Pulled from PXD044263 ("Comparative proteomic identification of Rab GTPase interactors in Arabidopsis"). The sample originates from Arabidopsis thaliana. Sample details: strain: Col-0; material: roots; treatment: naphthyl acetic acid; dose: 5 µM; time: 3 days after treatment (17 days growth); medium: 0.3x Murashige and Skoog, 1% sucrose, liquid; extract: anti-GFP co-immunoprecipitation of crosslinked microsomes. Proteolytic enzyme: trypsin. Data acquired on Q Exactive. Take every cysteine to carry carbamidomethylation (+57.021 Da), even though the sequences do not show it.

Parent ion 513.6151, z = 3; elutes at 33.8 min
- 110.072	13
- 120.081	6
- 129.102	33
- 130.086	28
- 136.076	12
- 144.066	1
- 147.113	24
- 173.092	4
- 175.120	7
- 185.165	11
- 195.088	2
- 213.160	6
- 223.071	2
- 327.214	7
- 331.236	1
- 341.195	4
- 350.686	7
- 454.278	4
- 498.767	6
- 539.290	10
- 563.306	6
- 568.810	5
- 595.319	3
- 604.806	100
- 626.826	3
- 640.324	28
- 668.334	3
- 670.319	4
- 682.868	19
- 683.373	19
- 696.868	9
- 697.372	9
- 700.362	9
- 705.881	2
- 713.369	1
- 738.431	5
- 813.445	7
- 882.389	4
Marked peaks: y1 147.11; y3 331.24; y13^2 713.37; b3 327.21; b5 539.29; b6 668.33; b9^2 498.77; b11^2 604.81; b12^2 640.32; b13^2 696.87; y1-H2O 129.10; y1-NH3 130.09; internal-AT 173.09; internal-PDEATR 670.32; b13^2 M+1 697.37
Likeliest peptide: IGRPDEATRPDALK
Certainty: 0.99
Mods: none | Molecular formula: C65H111N21O22 | Calculated monoisotopic mass: 1537.8213 Da | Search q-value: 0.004 | Observed mass: 1537.823 Da | Termini: one end was not made by the enzyme | Stretches of unproven order: G2-R3, P4-D5, A7-R9, P10-D11